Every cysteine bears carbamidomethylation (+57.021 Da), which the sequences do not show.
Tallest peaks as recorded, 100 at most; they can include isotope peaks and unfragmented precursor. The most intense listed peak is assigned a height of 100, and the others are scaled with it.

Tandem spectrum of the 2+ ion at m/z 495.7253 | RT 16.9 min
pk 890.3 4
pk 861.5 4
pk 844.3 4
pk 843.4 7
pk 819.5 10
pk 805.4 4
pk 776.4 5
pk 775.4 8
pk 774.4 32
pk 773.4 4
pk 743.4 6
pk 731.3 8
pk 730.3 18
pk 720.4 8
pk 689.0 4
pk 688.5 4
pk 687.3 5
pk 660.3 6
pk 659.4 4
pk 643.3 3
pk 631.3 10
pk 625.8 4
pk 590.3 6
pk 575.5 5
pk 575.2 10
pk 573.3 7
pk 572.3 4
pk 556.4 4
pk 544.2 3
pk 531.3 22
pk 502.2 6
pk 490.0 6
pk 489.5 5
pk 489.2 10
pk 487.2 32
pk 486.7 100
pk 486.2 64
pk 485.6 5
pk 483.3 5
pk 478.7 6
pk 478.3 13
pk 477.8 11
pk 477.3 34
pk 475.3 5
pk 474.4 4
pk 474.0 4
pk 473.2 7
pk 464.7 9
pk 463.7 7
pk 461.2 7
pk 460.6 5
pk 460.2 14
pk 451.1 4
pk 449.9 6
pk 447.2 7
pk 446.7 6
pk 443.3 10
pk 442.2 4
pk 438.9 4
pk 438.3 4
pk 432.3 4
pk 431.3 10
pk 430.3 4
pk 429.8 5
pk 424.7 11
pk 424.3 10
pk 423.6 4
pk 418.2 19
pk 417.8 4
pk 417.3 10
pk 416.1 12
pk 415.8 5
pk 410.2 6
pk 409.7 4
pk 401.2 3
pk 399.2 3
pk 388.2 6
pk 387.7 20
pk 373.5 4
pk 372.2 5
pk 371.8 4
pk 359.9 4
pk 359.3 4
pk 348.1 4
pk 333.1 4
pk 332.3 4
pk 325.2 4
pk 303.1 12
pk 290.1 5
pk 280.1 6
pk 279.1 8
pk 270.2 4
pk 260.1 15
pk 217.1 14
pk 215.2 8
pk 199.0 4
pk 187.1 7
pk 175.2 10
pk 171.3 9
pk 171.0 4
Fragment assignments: 175.2 is y1; 418.2 is y3; 531.3 is y4; 660.3 is y5; 774.4 is y6; 387.7 is y6^2; 217.1 is b2; 460.2 is b4; 573.3 is b5; 687.3 is b6; 401.2 is y3-NH3; 643.3 is y5-NH3; 199.0 is b2-H2O; 442.2 is b4-H2O; 303.1 is a3; 486.7 is prec-H2O^2; 775.4 is y6+i
Leading candidate: TDNELNER
Certainty: 0.98
Runners-up: none in contention
Chemical formula: C38H63N13O18
Calculated mass: 989.4414 Da
Share of listed intensity explained: 31%
Backbone bonds with an ion: 6 of 7
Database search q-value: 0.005
Neutral mass: 989.436 Da

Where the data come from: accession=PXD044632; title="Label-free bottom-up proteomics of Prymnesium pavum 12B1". Sampled organism(s): Prymnesium parvum. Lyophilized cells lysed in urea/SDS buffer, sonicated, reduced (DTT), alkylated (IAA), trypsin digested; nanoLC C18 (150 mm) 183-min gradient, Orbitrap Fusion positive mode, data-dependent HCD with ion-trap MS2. The sample: strain: 12B1; material: lyophilized cell pellet; extract: tryptic peptides (urea/SDS lysate). For digestion, trypsin was used. Fragmentation: CID; instrument: Orbitrap Fusion. Low-resolution MS/MS; allow 0.5 m/z on fragment masses.